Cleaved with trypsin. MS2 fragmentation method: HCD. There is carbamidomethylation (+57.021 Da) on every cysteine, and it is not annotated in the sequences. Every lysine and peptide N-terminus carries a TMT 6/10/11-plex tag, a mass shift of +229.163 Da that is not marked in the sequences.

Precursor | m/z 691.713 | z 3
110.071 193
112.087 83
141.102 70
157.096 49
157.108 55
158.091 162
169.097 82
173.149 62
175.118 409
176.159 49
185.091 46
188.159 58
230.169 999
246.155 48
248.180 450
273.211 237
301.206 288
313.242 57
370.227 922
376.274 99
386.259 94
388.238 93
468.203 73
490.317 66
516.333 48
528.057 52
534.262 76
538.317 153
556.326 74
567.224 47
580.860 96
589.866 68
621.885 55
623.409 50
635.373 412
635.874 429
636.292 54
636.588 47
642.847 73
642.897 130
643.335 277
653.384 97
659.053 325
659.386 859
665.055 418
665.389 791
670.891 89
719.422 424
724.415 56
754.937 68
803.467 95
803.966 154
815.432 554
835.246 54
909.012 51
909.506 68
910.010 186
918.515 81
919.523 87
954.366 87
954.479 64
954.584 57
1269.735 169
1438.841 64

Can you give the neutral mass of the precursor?
It is 2072.117 Da, since (m/z − 1.00728) × 3 gives that value.

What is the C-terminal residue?
The residue is arginine (R).

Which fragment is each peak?
112.09 is imm. R-NH3, 157.11 is y1-H2O, 158.09 is y1-NH3, 175.12 is y1, 230.17 is whole tag, 246.16 is y2, 273.21 is a1, 301.21 is b1, 370.23 is b2-H3PO4, 468.20 is b2, 538.32 is b4-H3PO4, 580.86 is b8-H3PO4^2+, 635.37 is y11^2+, 635.87 is y11^2+ isotope, 636.29 is b4, 659.05 is precursor-H3PO4^3+, 670.89 is y12^2+, 719.42 is y13^2+, 754.94 is y14^2+, 803.47 is y15^2+, 803.97 is y15^2+ isotope, 815.43 is y9, 1269.74 is y11

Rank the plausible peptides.
AS[+79.9663]PAPAPKPGSISGAAR
Certainty: 0.99

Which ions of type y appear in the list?
y1, y2, y9, y11, y12, y13, y14 and y15.

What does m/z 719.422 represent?
At m/z 719.422 the ion is y13^2+, which denotes the last 13 residues (PAPKPGSISGAAR), charge 2+.

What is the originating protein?
Uncharacterized protein (CHLRE_03g156700v5, A0A2K3DW27), residues 1510 to 1526.